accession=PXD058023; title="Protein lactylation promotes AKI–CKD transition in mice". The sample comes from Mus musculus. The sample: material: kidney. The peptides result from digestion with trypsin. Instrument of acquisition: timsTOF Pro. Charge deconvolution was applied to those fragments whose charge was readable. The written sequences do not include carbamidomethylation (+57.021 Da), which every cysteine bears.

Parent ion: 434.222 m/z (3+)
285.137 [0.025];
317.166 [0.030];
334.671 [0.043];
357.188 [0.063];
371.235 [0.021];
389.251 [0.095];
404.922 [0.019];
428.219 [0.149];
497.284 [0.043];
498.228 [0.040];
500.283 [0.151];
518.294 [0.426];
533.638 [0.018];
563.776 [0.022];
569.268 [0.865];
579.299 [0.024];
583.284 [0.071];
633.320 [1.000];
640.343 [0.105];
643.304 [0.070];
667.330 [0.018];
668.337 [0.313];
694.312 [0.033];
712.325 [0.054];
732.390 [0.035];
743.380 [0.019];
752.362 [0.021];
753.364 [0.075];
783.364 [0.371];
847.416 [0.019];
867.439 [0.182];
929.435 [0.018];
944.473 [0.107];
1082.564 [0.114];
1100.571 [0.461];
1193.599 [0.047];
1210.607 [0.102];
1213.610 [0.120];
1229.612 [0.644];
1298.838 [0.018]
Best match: AERPDVDEK(hib)R (fairly confident)
Elemental formula: C53H89N17O21
Calculated monoisotopic mass: 1299.6419 Da
Cleavages seen: 9 of 9
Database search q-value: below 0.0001
Taxon: Mus musculus
Observed mass: 1299.644 Da
Identified fragments: [(285.137, "b5(2+)"), (317.166, "y4(2+)"), (334.671, "b6(2+)"), (357.188, "b3"), (389.251, "y2"), (428.219, "precursor-H2O(3+)"), (498.228, "internal ERPD"), (500.283, "y3-H2O"), (518.294, "y3"), (563.776, "b9(2+)"), (569.268, "b5"), (633.320, "y4"), (640.343, "a6"), (668.337, "b6"), (732.390, "y5"), (783.364, "b7"), (847.416, "y6"), (944.473, "y7"), (1082.564, "y8-H2O"), (1100.571, "y8"), (1229.612, "y9")]